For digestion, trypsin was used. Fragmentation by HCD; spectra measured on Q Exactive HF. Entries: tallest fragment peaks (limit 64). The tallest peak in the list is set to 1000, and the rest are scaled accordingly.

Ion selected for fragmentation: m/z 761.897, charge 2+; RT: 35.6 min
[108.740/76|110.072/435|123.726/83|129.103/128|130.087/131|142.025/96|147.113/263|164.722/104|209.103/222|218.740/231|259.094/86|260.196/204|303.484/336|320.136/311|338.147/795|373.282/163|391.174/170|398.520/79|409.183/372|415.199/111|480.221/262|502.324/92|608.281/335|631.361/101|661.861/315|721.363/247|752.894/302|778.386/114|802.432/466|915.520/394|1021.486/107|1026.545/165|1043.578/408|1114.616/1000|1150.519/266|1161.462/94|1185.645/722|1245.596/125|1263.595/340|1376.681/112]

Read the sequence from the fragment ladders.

Converting the precursor at m/z 761.897 (2+) to neutral mass gives 1521.779 Da.

Beginning at water plus a proton (19.018), read the y ions from the C-terminus:
y1 147.113: +128.095 = K
y2 260.196: +113.083 = L/I
y3 373.282: +113.086 = L/I
y4 502.324: +129.042 = E
y5 631.361: +129.037 = E
y7 802.432: +171.071 = possibly G + N
y8 915.520: +113.088 = L/I
y9 1043.578: +128.058 = Q
y10 1114.616: +71.038 = A
y11 1185.645: +71.029 = A
What is left from the last y ion to MH+: 337.14 = unidentified residues

b ladder from the N-terminus, baseline proton = 1.007:
b 338.147: +337.140 = unidentified residues
b 409.183: +71.036 = A
b 480.221: +71.038 = A
b 608.281: +128.060 = Q
b 721.363: +113.082 = L/I
b 778.386: +57.023 = G
b 1021.486: +243.100 = possibly D + Q, or E + N, or G + W
b 1150.519: +129.033 = E
b 1263.595: +113.076 = L/I
b 1376.681: +113.086 = L/I
MH+ less water exceeds the last b ion by 128.10, corresponding to K

b 778.386 plus y 631.361 differs from the neutral mass plus two protons by 114.05 = N

Result: {337.140}AAQLGNEELLK, incomplete where a mass is shown. Each L may be isoleucine.

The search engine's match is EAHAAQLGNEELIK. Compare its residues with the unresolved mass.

The gap of 337.140 is EAH, calculated 337.139.
The whole peptide comes to 1521.779 Da, against 1521.779 measured.

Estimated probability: 0.99
Annotated peaks:
147.113,y1
260.196,y2
373.282,y3
502.324,y4
631.361,y5
802.432,y7
915.520,y8
1043.578,y9
1114.616,y10
1185.645,y11
661.861,y12++
338.147,b3
409.183,b4
480.221,b5
608.281,b6
721.363,b7
778.386,b8
1021.486,b10
1150.519,b11
1263.595,b12
1376.681,b13
129.103,y1-H2O
130.087,y1-NH3
1026.545,y9-NH3
320.136,b3-H2O
391.174,b4-H2O
1245.596,b12-H2O
752.894,precursor-H2O++
209.103,int AH
259.094,int EE
110.072,imm(H)